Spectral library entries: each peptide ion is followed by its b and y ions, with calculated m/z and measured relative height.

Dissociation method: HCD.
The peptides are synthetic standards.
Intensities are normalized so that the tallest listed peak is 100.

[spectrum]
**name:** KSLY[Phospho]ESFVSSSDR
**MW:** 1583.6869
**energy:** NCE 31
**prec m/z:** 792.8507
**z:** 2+
Ion m/z;rel. int.;assignment
175.119;52;y1
216.134;17;b2
290.146;5;y2
329.218;11;b3
377.178;10;y3
464.210;21;y4
551.242;98;y5
572.248;15;b4
650.310;52;y6
685.287;15;y11 2+
701.291;14;b5
728.803;8;y12 2+
788.323;9;b6
797.379;38;y7
884.411;74;y8
935.391;16;b7
1013.453;67;y9
1034.459;28;b8
1121.491;2;b9
1208.523;4;b10
1256.483;67;y10
1369.567;49;y11
1410.583;12;b12
1456.599;100;y12

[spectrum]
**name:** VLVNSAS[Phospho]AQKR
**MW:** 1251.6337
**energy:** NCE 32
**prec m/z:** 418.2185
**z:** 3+
Ion m/z;rel. int.;assignment
175.119;94;y1
213.160;100;b2
303.214;16;y2
335.158;6;y5 2+
431.272;9;y3
471.214;22;y8 2+
502.310;28;y4
520.748;7;y9 2+
669.308;10;y5
941.420;7;y8

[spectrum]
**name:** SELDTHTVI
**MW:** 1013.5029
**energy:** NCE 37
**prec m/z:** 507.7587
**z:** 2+
Ion m/z;rel. int.;assignment
132.102;25;y1
217.082;100;b2
231.170;4;y2
330.166;4;b3
469.277;10;y4
546.241;2;b5
570.325;7;y5
683.299;5;b6
685.352;6;y6
784.347;6;b7
798.436;8;y7

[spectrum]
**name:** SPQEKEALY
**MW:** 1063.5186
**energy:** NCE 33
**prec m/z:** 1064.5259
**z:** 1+
Ion m/z;rel. int.;assignment
185.092;13;b2
313.151;23;b3
442.193;86;b4
570.288;49;b5
623.340;28;y5
699.331;81;b6
770.368;100;b7
883.452;67;b8

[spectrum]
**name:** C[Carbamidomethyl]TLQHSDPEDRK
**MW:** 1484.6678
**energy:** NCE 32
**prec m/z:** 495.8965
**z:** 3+
Ion m/z;rel. int.;assignment
147.113;4;y1
152.111;3;y2 2+
262.086;19;b2
303.214;14;y2
320.647;5;b5 2+
322.672;92;y5 2+
375.170;6;b3
418.241;19;y3
421.677;12;b7 2+
492.231;31;y8 2+
503.228;6;b4
556.260;8;y9 2+
612.802;31;y10 2+
640.287;2;b5
644.336;100;y5
663.326;23;y11 2+
759.363;12;y6
842.346;11;b7
846.395;22;y7
983.454;13;y8

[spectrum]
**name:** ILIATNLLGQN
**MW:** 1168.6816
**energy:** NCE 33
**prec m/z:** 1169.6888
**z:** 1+
Ion m/z;rel. int.;assignment
133.061;1;y1
227.175;92;b2
261.119;13;y2
318.141;16;y3
340.259;57;b3
411.297;29;b4
431.225;16;y4
512.344;13;b5
544.309;8;y5
626.387;100;b6
658.352;2;y6
739.471;67;b7
852.555;3;b8
909.577;2;b9

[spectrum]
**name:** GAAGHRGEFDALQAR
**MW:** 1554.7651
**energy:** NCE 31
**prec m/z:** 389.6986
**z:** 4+
Ion m/z;rel. int.;assignment
129.066;10;b2
175.119;25;y1
200.103;5;b3
246.156;32;y2
368.678;9;b8 2+
374.215;73;y3
394.183;1;b5
442.212;8;b9 2+
487.299;9;y4
499.726;100;b10 2+
535.244;29;b11 2+
558.336;3;y5
736.349;5;b8
998.444;12;b10
1069.481;3;b11

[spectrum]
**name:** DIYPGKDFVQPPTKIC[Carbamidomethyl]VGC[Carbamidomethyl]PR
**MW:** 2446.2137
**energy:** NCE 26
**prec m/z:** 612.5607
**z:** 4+
Ion m/z;rel. int.;assignment
175.119;1;y1
229.118;20;b2
392.182;8;b3
396.539;2;y10 3+
428.890;15;y11 3+
468.727;3;b8 2+
489.234;2;b4
495.255;2;y8 2+
518.261;2;b9 2+
545.778;1;y9 2+
582.290;2;b10 2+
588.292;1;y5
594.305;16;y10 2+
634.662;2;y16 3+
642.831;100;y11 2+
653.669;4;y17 3+
686.020;90;y18 3+
706.860;5;y12 2+
740.375;44;y19 3+
748.323;2;y6
756.395;2;y13 2+
789.378;1;b7
829.929;2;y14 2+
861.407;2;y7
887.442;4;y15 2+
936.446;6;b8
1035.515;3;b9
1163.573;1;b10

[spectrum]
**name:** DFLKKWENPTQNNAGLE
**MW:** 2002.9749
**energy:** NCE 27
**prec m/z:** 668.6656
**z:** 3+
Ion m/z;rel. int.;assignment
148.060;100;y1
261.145;37;y2
263.103;18;b2
318.166;12;y3
376.187;7;b3
389.203;5;y4
503.246;1;y5
531.274;4;b8 2+
630.325;10;b10 2+
694.354;14;b11 2+
751.375;22;b12 2+
808.397;35;b13 2+
814.905;3;y14 2+
843.915;20;b14 2+
846.395;3;y8
872.426;81;b15 2+
928.968;20;b16 2+
947.499;4;b7
1061.542;6;b8

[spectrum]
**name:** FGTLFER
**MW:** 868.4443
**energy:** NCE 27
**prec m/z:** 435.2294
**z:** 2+
Ion m/z;rel. int.;assignment
175.119;13;y1
205.097;31;b2
282.661;6;y4 2+
304.162;11;y2
306.145;16;b3
333.184;2;y5 2+
451.230;84;y3
564.314;55;y4
665.362;60;y5
722.383;100;y6

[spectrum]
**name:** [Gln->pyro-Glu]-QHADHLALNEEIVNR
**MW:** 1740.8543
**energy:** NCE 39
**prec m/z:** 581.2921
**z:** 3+
Ion m/z;rel. int.;assignment
175.119;54;y1
249.098;38;b2
286.614;29;b5 2+
289.162;19;y2
320.135;14;b3
343.156;29;b6 2+
378.675;22;b7 2+
388.230;43;y3
435.162;25;b4
501.314;50;y4
572.221;100;b5
630.357;42;y5
685.305;26;b6
756.342;36;b7
759.400;22;y6
869.426;11;b8
873.442;32;y7
986.527;12;y8
1057.564;12;y9
1170.648;5;y10

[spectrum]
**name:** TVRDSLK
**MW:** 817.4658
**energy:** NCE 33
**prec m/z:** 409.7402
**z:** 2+
Ion m/z;rel. int.;assignment
147.113;77;y1
201.123;10;b2
260.197;6;y2
280.145;5;b5 2+
347.229;14;y3
357.224;9;b3
359.216;3;y6 2+
462.256;4;y4
472.251;39;b4
559.283;100;b5
618.357;14;y5
672.367;52;b6
717.425;7;y6

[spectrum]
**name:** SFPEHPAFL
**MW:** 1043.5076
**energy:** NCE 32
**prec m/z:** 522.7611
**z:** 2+
Ion m/z;rel. int.;assignment
132.102;21;y1
235.108;21;b2
279.170;34;y2
350.207;2;y3
405.711;26;y7 2+
447.260;40;y4
584.319;16;y5
598.262;2;b5
713.362;3;y6
766.352;3;b7
810.414;100;y7
913.420;4;b8

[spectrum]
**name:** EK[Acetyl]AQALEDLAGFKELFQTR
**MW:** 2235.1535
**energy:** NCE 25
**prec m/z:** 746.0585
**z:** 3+
Ion m/z;rel. int.;assignment
300.155;17;b2
371.193;7;b3
404.225;1;y3
461.261;2;y7 2+
499.251;2;b4
551.294;2;y4
563.306;6;y9 2+
570.288;2;b5
598.825;4;y10 2+
655.367;5;y11 2+
664.378;2;y5
712.880;11;y12 2+
777.402;34;y13 2+
793.420;3;y6
833.944;55;y14 2+
869.462;82;y15 2+
921.515;2;y7
933.491;49;y16 2+
969.010;100;y17 2+
1068.584;1;y8
1125.605;4;y9
1196.642;2;y10